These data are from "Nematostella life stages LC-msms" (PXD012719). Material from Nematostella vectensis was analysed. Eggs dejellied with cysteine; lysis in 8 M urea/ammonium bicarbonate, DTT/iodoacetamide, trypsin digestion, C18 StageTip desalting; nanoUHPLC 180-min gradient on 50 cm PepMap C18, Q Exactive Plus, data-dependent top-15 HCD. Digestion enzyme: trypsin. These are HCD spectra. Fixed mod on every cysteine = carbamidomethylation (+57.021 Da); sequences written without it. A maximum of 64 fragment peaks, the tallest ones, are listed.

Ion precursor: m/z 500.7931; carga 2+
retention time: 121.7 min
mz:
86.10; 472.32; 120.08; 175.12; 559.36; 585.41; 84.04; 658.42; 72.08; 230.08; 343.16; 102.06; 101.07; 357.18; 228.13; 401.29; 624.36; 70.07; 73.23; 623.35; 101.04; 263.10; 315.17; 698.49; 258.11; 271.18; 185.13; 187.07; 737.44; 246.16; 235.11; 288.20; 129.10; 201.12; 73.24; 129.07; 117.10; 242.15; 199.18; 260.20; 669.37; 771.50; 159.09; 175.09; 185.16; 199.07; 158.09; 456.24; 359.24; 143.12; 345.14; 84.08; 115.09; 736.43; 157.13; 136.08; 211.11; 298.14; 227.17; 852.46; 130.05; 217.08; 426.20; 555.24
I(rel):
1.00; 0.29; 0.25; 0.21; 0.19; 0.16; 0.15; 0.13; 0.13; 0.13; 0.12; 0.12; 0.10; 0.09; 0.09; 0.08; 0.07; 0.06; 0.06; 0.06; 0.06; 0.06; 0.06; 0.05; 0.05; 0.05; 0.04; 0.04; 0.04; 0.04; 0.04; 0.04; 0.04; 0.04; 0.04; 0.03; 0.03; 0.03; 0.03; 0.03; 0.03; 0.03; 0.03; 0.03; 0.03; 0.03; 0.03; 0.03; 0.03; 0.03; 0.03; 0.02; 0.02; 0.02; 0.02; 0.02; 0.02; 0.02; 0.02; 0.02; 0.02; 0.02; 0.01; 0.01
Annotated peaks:
- imm. V, 72.08
- imm. E-H2O, 84.04
- imm. L/I, 86.10
- b1, 101.04
- imm. E, 102.06
- int IA-CO, 157.13
- y1-NH3, 158.09
- y1, 175.12
- int IA, 185.13
- int LI-CO, 199.18
- int SL, 201.12
- int LI, 227.17
- b2, 230.08
- y2, 246.16
- y5-H2O^2, 271.18
- a3, 315.17
- b3, 343.16
- y3, 359.24
- y4, 472.32
- y5, 559.36
- y6, 658.42
- y7, 771.50
Putative IDs: {"[Carbamyl]-GELVSLIAR": "85%"}
Chemical formula: C43H77N13O14
Monoisotopic mass: 999.5713 Da
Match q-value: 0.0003
Species: Nematostella vectensis
Stretches of unproven order: none